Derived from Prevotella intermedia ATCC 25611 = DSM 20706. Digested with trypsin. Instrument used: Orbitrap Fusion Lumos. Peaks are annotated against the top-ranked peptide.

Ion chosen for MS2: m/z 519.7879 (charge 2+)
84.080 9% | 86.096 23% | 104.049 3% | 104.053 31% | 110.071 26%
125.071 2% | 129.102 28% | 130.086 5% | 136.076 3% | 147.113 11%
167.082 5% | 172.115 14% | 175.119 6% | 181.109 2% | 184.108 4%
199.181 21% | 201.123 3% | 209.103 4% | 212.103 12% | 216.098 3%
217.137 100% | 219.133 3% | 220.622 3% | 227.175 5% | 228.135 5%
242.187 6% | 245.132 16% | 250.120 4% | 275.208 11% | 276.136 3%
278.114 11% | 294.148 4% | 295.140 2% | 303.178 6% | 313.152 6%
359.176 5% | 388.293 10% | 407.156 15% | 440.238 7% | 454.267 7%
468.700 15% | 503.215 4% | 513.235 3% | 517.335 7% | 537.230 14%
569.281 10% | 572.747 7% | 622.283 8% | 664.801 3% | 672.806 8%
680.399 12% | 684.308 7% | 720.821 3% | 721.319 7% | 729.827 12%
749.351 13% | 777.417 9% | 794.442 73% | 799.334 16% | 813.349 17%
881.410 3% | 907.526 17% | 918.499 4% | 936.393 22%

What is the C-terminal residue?
K (lysine).

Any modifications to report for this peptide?
No modifications to list.

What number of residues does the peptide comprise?
Residue count: 8.

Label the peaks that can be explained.
* 147.11 = y1
* 275.21 = y2
* 388.29 = y3
* 517.34 = y4
* 680.40 = y5
* 794.44 = y6
* 907.53 = y7
* 454.27 = y7^2+
* 245.13 = b2
* 359.18 = b3
* 129.10 = y1-H2O
* 130.09 = y1-NH3
* 777.42 = y6-NH3
* 217.14 = a2
* 228.14 = internal-IN
* 242.19 = internal-LK
* 250.12 = internal-NY-CO
* 278.11 = internal-NY
* 407.16 = internal-NYE
* 84.08 = immonium K-NH3
* 86.10 = immonium L/I
* 104.05 = immonium M
* 136.08 = immonium Y

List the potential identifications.
MINYELKK
Certainty: confident, 99%

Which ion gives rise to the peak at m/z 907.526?
m/z 907.526 corresponds to y7, i.e. the last 7 residues (INYELKK), charge 1+.